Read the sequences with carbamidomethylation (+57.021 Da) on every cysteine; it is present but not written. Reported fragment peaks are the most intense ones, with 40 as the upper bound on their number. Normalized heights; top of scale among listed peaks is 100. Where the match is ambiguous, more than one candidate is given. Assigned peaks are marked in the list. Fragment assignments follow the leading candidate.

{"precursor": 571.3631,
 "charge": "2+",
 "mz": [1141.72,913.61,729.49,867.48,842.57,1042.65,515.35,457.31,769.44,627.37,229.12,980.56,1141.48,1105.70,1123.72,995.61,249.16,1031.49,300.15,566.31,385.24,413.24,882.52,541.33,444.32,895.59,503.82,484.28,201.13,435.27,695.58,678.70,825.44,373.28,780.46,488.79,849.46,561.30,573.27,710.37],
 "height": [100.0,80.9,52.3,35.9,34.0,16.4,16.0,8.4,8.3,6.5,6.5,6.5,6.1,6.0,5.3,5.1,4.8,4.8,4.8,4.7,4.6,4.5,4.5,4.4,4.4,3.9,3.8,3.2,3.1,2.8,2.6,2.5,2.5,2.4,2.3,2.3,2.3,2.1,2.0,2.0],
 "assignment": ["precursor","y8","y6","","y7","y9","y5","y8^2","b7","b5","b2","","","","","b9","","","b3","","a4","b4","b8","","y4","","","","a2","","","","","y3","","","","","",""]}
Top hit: VEAIK(hib)AALLK (prob. 90%)
Theoretical neutral mass: 1140.7118 Da
Intensity explained: 76%
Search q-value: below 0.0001

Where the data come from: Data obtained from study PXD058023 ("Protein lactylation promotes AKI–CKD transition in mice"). This one is from Mus musculus. Conditions of this sample: material: kidney. Digestion: trypsin. The peptides were measured on timsTOF Pro. Charge deconvolution was applied to those fragments whose charge was readable.